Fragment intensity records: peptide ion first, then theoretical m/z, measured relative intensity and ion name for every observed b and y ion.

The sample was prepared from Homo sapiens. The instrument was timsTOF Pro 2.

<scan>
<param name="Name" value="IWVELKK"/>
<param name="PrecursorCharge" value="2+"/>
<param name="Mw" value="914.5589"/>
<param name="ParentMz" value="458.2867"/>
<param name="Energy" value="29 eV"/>
<mz>300.171 388.292 399.239 517.334 528.282 616.403 802.482</mz>
<intensity>34 63 28 26 5 100 47</intensity>
<annotation>"b(2)" "y(3)" "b(3)" "y(4)" "b(4)" "y(5)" "y(6)"</annotation>
</scan>

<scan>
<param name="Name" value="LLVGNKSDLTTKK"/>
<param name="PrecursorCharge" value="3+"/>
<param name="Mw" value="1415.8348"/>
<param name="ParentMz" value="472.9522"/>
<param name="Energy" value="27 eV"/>
<mz>227.175 275.208 326.244 376.255 460.774 477.303 517.796 546.306 590.387 595.841 625.403 652.383 705.414 792.446 827.462 920.541 940.546 1034.584 1091.605</mz>
<intensity>28 18 14 13 17 20 17 52 14 100 16 35 20 20 8 11 2 10 12</intensity>
<annotation>"b(2)" "y(2)" "b(3)" "y(3)" "y(8)^2" "y(4)" "y(9)^2" "y(10)^2" "y(5)" "y(11)^2" "b(6)" "y(12)^2" "y(6)" "y(7)" "b(8)" "y(8)" "b(9)" "y(9)" "y(10)"</annotation>
</scan>

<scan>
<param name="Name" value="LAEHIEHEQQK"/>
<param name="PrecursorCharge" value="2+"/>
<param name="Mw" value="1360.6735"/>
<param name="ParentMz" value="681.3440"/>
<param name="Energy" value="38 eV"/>
<mz>669.331 693.357 798.374 830.416 959.458 1215.575</mz>
<intensity>100 39 79 69 29 83</intensity>
<annotation>"y(5)" "b(6)" "y(6)" "b(7)" "b(8)" "b(10)"</annotation>
</scan>

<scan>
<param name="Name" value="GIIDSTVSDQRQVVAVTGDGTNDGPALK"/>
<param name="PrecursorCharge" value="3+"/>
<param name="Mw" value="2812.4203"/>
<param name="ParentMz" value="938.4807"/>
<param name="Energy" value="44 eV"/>
<mz>485.308 486.256 573.275 587.304 600.335 622.810 650.828 686.372 700.362 707.862 714.378 749.897 773.404 785.415 815.426 872.447 885.473 888.431 963.506 987.474 1044.496 1064.535 1145.543 1244.612 1265.623 1315.649 1322.165 1334.165 1414.717</mz>
<intensity>37 14 40 41 37 41 44 41 100 35 56 40 16 58 29 53 51 5 52 18 40 44 47 20 60 42 31 46 5</intensity>
<annotation>"y(5)" "b(5)" "y(12)^2" "b(6)" "y(6)" "y(13)^2" "b(12)^2" "b(7)" "b(13)^2" "y(15)^2" "y(7)" "b(14)^2" "b(8)" "b(15)^2" "y(8)" "y(9)" "b(17)^2" "b(9)" "y(19)^2" "y(10)" "y(11)" "y(21)^2" "y(12)" "y(13)" "y(25)^2" "y(14)" "y(26)^2" "b(27)^2" "y(15)"</annotation>
</scan>

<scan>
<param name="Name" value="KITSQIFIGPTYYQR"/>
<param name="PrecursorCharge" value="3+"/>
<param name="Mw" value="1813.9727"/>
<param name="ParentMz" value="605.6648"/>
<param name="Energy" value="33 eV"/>
<mz>414.206 442.717 466.241 558.325 629.304 671.409 730.352 818.477 827.405 884.426 931.561 988.583 997.510 1144.579</mz>
<intensity>41 47 24 35 6 32 23 17 31 100 27 11 28 41</intensity>
<annotation>"y(6)^2" "y(7)^2" "y(3)" "b(5)" "y(4)" "b(6)" "y(5)" "b(7)" "y(6)" "y(7)" "b(8)" "b(9)" "y(8)" "y(9)"</annotation>
</scan>

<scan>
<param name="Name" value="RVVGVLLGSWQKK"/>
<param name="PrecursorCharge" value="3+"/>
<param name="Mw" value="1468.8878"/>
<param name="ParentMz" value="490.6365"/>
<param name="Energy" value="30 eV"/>
<mz>256.171 275.208 338.692 367.203 412.267 423.745 511.335 534.322 589.346 624.419 676.378 733.399 737.503 794.525 846.483 881.557 959.567 1067.636</mz>
<intensity>19 32 28 34 47 46 66 30 14 75 27 100 52 11 28 36 20 11</intensity>
<annotation>"b(5)^2" "y(2)" "y(5)^2" "y(6)^2" "b(4)" "y(7)^2" "b(5)" "b(10)^2" "y(4)" "b(6)" "y(5)" "y(6)" "b(7)" "b(8)" "y(7)" "b(9)" "y(8)" "b(10)"</annotation>
</scan>

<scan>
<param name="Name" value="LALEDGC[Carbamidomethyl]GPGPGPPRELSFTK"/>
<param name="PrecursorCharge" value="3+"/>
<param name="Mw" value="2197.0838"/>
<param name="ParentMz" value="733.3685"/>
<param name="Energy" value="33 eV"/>
<mz>298.213 427.255 537.801 542.282 599.304 691.875 720.386 759.334 800.401 816.356 828.912 886.425 950.947 970.430 977.541 1007.489 1043.007 1124.504 1131.616 1439.764</mz>
<intensity>32 32 78 41 34 38 32 63 41 45 25 100 78 17 20 37 45 35 20 31</intensity>
<annotation>"b(3)" "b(4)" "y(9)^2" "b(5)" "b(6)" "y(13)^2" "y(14)^2" "b(7)" "y(15)^2" "b(8)" "y(16)^2" "y(17)^2" "y(18)^2" "b(10)" "y(8)" "y(19)^2" "y(20)^2" "b(12)" "y(10)" "y(14)"</annotation>
</scan>